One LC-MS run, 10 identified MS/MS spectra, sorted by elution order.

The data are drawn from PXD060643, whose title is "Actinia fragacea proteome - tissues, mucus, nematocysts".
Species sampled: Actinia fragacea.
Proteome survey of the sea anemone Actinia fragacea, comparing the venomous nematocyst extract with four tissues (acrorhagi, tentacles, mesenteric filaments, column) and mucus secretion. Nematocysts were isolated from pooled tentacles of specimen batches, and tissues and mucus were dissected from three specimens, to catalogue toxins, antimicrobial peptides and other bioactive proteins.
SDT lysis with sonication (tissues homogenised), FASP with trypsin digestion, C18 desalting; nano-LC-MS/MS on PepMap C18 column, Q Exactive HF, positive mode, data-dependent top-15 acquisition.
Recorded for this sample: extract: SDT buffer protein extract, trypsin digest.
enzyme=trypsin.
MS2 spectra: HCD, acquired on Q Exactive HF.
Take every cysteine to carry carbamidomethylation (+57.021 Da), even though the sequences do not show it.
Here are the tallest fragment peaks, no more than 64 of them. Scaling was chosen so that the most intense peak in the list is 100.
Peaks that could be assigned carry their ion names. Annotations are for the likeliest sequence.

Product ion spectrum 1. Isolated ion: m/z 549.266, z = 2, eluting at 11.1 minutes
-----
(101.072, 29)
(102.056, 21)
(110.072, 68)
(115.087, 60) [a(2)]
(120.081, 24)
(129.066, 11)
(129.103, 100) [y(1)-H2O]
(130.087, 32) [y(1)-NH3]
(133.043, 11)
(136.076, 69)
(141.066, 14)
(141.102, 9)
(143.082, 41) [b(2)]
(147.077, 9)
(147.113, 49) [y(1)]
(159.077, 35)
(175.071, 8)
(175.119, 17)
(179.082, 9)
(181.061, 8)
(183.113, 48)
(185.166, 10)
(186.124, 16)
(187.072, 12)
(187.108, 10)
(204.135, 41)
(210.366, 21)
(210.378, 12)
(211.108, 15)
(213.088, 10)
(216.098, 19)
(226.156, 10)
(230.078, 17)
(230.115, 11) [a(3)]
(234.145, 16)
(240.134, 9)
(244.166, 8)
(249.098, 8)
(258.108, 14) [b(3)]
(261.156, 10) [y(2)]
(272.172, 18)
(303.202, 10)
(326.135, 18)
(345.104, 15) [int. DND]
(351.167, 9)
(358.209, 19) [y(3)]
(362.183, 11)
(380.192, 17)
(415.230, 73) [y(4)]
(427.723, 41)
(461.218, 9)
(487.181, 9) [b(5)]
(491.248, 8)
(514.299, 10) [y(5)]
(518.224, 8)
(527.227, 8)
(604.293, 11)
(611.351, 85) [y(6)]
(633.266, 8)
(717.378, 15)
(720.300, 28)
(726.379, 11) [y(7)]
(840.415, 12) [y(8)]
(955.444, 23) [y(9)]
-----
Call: AADNDPVGPNK
Chance of being right: 99%

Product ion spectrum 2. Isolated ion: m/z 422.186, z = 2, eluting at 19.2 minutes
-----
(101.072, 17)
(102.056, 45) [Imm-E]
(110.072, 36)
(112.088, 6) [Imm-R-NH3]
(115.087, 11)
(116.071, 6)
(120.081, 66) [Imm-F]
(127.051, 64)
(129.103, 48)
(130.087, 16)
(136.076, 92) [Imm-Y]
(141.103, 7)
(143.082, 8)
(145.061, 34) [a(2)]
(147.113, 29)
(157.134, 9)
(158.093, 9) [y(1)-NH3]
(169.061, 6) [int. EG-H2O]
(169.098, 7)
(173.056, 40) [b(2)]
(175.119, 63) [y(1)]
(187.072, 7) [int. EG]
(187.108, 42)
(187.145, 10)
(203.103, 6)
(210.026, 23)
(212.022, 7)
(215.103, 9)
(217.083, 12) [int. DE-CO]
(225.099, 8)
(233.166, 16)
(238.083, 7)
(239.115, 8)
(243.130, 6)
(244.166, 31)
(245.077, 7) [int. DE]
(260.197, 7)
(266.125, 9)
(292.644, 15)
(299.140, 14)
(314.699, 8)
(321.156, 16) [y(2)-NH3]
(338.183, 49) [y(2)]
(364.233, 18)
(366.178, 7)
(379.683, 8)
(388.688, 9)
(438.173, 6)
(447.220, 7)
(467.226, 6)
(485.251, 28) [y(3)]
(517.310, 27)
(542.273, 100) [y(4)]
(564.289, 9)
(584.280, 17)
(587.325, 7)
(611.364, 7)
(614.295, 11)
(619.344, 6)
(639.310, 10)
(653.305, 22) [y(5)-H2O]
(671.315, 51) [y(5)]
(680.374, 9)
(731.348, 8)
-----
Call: GDEGFYR
Chance of being right: 99%

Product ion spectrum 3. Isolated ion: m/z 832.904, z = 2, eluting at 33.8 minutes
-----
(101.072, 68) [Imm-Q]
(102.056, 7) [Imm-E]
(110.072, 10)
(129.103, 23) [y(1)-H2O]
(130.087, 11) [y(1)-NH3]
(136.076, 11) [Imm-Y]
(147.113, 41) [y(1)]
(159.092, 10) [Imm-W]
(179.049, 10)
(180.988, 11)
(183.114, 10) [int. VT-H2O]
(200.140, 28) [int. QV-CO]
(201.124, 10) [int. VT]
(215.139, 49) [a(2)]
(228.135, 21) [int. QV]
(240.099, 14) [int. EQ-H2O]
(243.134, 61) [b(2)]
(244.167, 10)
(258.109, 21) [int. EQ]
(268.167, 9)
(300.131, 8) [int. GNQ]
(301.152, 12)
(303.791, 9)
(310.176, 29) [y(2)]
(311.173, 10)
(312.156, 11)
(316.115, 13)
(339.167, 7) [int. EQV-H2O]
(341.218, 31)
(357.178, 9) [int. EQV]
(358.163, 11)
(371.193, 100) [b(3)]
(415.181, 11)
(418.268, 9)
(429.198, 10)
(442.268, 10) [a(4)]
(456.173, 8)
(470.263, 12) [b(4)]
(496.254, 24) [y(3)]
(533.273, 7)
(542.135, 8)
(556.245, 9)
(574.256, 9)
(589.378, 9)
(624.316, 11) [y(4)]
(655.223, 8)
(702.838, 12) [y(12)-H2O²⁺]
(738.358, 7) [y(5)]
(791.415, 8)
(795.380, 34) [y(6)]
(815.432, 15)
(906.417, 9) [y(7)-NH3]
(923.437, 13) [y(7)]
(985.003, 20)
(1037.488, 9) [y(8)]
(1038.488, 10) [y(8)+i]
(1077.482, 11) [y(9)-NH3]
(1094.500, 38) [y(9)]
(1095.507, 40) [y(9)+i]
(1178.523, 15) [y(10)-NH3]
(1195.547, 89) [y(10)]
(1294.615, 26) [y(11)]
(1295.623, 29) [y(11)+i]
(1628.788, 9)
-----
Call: IEQVTGNQGNQWYK
Chance of being right: 99%

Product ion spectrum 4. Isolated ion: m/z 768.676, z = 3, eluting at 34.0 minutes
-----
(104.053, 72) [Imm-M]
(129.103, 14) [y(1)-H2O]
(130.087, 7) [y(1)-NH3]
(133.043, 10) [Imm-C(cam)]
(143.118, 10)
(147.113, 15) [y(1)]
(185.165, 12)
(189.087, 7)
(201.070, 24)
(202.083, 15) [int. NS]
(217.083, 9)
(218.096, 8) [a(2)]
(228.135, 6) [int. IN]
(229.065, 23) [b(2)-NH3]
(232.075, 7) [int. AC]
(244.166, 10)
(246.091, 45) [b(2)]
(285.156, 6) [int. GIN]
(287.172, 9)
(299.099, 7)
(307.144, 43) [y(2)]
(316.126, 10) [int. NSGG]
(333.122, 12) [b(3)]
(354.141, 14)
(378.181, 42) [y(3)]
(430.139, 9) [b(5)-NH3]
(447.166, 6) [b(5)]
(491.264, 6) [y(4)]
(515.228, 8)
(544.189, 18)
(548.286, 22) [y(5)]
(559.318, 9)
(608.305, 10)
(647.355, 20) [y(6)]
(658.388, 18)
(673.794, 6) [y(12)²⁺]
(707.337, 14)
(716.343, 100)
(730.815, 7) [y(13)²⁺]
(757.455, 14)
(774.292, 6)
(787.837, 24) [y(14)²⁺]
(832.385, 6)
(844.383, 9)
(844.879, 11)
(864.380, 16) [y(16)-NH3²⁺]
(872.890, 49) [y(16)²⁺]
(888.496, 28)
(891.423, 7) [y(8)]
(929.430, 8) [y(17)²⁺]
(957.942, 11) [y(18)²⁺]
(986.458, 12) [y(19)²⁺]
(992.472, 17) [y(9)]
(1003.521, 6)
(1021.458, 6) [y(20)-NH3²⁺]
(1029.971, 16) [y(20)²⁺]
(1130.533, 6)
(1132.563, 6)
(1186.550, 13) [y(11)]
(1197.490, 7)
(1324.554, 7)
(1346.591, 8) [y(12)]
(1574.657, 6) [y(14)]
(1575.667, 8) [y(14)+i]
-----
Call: MNSGGIGINNCGHTEDVGIACK
Chance of being right: 99%

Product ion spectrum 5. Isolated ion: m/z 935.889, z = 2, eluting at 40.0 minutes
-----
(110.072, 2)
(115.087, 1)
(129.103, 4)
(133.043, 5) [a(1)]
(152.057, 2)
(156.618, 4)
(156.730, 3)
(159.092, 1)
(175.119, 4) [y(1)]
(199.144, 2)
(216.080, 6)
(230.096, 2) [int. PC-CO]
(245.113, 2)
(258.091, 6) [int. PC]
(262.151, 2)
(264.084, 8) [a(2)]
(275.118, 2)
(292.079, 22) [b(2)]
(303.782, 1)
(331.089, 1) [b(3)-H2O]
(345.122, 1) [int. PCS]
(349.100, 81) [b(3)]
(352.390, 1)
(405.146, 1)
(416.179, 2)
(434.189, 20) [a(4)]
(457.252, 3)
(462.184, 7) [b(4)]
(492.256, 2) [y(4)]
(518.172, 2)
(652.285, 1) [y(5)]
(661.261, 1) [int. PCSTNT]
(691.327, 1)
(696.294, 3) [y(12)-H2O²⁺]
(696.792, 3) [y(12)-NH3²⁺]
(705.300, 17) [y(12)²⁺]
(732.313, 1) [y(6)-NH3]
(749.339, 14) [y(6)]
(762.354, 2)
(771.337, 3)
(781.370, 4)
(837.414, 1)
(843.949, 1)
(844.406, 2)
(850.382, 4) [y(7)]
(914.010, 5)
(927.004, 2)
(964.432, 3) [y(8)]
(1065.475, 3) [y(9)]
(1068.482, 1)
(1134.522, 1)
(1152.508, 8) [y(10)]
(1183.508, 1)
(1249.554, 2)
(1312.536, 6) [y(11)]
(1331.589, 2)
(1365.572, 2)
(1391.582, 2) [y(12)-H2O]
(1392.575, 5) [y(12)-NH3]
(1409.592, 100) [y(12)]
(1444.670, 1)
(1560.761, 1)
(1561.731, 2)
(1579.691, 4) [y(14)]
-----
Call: CMGIPCSTNTPCGPYR
Chance of being right: 99%

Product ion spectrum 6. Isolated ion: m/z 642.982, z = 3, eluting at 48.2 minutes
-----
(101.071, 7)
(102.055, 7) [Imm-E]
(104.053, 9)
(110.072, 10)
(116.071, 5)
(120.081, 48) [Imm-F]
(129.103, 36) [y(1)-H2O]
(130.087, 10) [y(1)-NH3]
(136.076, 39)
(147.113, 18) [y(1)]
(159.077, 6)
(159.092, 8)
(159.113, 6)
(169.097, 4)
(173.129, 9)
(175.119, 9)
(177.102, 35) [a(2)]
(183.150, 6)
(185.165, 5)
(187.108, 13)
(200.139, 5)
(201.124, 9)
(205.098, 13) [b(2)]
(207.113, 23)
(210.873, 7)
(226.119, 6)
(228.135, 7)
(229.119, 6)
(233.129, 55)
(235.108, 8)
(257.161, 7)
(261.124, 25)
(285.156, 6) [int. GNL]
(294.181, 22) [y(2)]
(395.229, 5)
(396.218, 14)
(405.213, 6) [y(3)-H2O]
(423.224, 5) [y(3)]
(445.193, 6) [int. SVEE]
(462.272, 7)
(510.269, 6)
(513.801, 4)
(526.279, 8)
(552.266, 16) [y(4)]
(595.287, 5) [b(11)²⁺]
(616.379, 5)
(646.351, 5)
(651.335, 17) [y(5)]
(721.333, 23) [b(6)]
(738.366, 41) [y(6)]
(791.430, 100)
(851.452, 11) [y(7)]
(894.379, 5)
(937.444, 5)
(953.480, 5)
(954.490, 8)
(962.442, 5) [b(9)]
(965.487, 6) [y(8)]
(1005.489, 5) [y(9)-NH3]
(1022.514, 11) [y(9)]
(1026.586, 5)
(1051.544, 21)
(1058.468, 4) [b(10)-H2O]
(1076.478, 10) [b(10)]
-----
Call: GFLKDCPSGNLSVEEFK
Chance of being right: 99%

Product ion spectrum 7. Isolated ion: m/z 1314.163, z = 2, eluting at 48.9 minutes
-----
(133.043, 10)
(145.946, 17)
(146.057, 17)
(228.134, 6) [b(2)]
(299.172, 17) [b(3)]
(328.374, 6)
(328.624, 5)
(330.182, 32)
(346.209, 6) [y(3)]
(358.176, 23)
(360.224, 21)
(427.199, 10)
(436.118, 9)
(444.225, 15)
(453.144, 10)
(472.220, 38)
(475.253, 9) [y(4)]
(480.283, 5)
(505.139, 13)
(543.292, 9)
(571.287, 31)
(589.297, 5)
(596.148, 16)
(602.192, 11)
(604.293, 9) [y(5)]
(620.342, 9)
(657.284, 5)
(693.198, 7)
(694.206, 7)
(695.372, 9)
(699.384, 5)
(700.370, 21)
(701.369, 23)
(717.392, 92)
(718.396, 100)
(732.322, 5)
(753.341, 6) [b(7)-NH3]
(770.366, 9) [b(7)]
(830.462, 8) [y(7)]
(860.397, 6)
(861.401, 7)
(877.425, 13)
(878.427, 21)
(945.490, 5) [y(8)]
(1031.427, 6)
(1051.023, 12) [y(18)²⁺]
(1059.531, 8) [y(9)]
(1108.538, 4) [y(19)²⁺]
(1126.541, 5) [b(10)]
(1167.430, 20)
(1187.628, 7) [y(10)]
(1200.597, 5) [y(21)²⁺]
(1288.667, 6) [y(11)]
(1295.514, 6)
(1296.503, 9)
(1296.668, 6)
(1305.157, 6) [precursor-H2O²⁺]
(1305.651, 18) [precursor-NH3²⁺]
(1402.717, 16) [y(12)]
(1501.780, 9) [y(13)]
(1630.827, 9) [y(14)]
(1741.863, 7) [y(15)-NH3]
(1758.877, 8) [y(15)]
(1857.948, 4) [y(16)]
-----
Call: INALDNEVQEVNTKNDILEEQAK
Chance of being right: 99%

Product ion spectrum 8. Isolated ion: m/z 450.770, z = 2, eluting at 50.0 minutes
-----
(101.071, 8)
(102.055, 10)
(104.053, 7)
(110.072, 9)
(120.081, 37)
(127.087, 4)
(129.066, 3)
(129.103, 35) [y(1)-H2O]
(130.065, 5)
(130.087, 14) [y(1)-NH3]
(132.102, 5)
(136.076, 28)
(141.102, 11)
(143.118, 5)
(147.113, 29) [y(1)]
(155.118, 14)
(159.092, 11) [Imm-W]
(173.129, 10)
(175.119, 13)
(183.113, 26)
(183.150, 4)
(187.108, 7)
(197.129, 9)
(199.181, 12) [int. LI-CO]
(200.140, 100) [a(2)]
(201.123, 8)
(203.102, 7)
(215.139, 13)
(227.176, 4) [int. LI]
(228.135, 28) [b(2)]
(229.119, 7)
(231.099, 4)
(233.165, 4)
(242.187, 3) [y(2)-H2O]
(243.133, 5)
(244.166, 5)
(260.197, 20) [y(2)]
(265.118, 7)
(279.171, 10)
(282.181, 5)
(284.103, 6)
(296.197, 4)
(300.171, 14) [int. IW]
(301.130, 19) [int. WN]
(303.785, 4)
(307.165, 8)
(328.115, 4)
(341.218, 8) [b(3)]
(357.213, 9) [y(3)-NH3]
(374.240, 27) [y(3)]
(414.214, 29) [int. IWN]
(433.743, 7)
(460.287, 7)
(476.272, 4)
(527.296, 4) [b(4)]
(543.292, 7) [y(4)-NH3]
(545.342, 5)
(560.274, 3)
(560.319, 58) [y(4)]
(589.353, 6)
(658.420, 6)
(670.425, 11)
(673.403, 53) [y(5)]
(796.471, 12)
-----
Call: NLIWNLK
Chance of being right: 99%

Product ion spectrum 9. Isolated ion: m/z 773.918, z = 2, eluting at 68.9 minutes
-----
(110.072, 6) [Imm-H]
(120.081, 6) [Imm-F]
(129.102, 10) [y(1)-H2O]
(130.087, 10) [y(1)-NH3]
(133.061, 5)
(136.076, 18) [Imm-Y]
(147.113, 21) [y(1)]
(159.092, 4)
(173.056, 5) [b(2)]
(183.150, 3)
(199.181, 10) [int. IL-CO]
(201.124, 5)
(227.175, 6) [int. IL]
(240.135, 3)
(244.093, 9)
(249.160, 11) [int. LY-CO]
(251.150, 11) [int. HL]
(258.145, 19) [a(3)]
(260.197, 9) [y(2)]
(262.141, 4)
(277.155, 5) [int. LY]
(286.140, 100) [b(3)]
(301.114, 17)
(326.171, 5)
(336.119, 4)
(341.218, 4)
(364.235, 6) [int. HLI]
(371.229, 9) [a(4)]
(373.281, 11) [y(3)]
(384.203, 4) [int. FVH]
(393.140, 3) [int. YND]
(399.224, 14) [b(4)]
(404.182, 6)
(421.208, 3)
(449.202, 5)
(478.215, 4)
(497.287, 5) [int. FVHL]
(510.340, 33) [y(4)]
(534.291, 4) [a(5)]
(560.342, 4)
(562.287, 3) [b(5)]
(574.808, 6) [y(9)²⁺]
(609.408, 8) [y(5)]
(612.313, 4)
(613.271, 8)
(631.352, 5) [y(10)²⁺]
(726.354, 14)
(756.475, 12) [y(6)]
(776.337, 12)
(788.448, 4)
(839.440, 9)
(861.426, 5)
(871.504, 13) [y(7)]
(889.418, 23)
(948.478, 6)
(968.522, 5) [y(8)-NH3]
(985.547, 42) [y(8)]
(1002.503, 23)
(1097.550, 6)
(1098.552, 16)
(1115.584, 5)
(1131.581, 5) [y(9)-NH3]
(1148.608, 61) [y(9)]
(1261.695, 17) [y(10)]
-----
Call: GDILYNDFVHLIK
Chance of being right: 99%

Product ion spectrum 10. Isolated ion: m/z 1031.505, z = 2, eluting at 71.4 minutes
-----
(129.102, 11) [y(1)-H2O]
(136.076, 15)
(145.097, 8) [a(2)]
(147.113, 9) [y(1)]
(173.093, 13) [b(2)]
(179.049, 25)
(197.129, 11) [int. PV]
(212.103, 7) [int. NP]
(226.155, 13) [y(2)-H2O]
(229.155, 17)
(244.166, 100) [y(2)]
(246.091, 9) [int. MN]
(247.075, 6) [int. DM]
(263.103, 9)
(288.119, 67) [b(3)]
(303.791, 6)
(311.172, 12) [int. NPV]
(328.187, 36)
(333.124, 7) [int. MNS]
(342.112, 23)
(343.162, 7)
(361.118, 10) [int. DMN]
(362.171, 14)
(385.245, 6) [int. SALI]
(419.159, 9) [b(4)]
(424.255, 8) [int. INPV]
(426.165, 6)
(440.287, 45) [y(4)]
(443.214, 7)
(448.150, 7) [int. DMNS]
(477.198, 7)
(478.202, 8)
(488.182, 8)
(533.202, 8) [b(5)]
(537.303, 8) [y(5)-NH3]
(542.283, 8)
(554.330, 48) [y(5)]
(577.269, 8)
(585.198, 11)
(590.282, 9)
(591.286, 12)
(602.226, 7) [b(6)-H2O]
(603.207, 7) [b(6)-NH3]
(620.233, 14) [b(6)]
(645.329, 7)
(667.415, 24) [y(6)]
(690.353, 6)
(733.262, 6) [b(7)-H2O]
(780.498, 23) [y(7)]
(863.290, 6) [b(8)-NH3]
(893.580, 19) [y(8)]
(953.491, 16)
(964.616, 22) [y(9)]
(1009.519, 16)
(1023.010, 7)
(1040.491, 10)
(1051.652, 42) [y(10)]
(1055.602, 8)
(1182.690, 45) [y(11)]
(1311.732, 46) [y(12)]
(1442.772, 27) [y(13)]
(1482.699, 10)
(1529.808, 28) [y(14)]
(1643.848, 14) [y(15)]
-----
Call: TADMNSMEMSALIINPVPK
Chance of being right: 99%